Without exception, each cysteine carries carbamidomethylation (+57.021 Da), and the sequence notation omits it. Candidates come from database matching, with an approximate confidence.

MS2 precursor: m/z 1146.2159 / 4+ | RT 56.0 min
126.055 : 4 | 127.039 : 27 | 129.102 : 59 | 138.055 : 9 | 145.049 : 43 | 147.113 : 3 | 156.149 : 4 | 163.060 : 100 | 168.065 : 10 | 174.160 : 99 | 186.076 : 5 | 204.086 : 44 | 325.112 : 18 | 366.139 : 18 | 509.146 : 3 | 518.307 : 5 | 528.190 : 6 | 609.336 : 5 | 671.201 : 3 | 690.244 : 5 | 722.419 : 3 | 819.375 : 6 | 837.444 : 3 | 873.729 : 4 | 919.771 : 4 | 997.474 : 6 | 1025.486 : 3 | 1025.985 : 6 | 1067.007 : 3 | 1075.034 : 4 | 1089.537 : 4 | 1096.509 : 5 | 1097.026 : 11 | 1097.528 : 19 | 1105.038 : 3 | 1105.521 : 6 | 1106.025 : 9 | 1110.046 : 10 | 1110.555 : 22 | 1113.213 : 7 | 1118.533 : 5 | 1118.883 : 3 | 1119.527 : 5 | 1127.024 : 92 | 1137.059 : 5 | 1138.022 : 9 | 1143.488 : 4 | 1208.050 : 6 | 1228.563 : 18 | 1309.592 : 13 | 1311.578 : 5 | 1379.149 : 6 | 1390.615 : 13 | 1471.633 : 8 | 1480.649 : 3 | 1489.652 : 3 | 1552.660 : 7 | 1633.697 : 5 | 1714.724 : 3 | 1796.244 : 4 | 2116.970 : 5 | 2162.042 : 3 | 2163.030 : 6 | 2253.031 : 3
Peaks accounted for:
m/z 138.055: HexNAc fragment
m/z 168.065: HexNAc-2H2O
m/z 186.076: HexNAc-H2O
m/z 204.086: HexNAc
m/z 366.139: HexHexNAc
m/z 528.190: Hex2HexNAc
m/z 609.336: y5
m/z 722.419: y6
m/z 819.375: Y2^3+
m/z 837.444: y7
m/z 997.474: y8
m/z 1025.486: Y0^2+
m/z 1025.985: Y0^2+ 13C
m/z 1110.555: y9
m/z 1127.024: Y1^2+
m/z 1228.563: Y2^2+
m/z 1309.592: Y3^2+
m/z 1390.615: Y4^2+
m/z 1471.633: Y5^2+
m/z 2253.031: Y1
Leading candidate: GSNHSDQTIICDLSFVTR with an N-glycan of about 2530 Da, composition not settled, taking the precursor as the M+2 isotope peak
Estimated probability: 90%
Precursor neutral mass: 4580.834 Da

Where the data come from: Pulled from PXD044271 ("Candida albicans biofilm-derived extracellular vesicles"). Organism of origin: Candida albicans. Biofilm EVs (20 µg protein) lysed in SDS with sonication, TCA precipitated, SP3 bead cleanup, DTT/IAA, Trypsin/Lys-C digestion; nanoLC (PepMap C18) coupled to Q Exactive, data-dependent MS/MS, Mascot search against Swiss-Prot Fungi. Sample details: strain: SC5314; material: biofilm-derived extracellular vesicles; medium: RPMI 1640 with HEPES; time: 48 h biofilm growth. Proteins were cut into peptides with trypsin. Acquisition instrument: Q Exactive HF.